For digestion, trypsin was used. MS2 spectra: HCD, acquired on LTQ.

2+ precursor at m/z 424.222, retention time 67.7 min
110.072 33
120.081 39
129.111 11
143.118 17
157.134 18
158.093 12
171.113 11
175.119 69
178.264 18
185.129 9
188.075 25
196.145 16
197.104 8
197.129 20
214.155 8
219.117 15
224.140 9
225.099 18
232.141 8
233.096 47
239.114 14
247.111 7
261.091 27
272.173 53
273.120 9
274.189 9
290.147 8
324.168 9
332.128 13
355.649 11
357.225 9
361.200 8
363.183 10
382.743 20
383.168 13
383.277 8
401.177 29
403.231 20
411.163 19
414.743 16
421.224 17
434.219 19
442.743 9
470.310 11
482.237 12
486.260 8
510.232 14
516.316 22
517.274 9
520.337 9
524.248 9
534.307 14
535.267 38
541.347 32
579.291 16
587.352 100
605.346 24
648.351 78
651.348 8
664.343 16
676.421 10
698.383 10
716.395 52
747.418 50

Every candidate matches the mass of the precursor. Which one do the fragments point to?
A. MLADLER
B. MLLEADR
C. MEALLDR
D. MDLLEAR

Which one? C, MEALLDR. The number of matched b and y ions is 2 for A, 3 for B, 8 for C and 2 for D.

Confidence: very high, 99%
Ions assigned:
y1 175.119
y2 290.147
y3 403.231
y4 516.316
y5 587.352
y6 716.395
b2 261.091
b3 332.128
y1-NH3 158.093
y2-NH3 273.120
y6-H2O 698.383
a2 233.096